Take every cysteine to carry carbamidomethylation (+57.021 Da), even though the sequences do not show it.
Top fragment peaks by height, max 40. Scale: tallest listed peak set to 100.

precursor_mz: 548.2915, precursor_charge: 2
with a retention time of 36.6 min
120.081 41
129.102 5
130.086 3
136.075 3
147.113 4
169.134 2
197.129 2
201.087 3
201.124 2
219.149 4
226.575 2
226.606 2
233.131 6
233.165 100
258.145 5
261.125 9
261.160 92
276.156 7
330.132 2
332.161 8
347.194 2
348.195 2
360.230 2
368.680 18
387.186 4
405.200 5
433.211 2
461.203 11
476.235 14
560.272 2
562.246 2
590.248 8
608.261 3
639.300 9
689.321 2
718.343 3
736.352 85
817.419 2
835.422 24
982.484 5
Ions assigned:
147.11,y1 +K
276.16,y2 +E
405.20,y3 +E
476.24,y4 +A
639.30,y5 +Y
736.35,y6 +P
368.68,y6^2+
835.42,y7 +V
982.48,y8 +F
261.16,b2 +LF
360.23,b3 +V
129.10,y1-H2O
130.09,y1-NH3
258.15,y2-H2O
387.19,y3-H2O
718.34,y6-H2O
233.17,a2
169.13,internal VP-CO
197.13,internal VP
201.09,internal AE
261.13,internal PY
330.13,internal AEE
332.16,internal PYA
461.20,internal PYAE
590.25,internal PYAEE
120.08,imm F
136.08,imm Y
Peptide matches:
1. LFVPYAEEK (99%)
Mods: none
Formula: C53H78N10O15
Calculated mass: 1094.5648 Da
Precursor mass error: +3.3 ppm
Intensity explained: 94%
Bond coverage: 8 of 8
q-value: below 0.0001
Observed mass: 1094.568 Da

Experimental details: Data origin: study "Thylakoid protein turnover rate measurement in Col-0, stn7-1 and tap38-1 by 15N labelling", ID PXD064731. The sample under study is from Arabidopsis thaliana. Thylakoid proteins reduced (TCEP), alkylated (iodoacetamide), trypsin in-solution digest, C18 desalting; nano-LC (Ultimate 3000, PepMap C18) on Orbitrap Exploris 240 with a long acetonitrile gradient; 15N metabolic labelling for turnover. The sample: strain: Col-0; genotype: wild type; treatment: 15N metabolic labelling. Digested with trypsin. Setup: Orbitrap Exploris 240, HCD.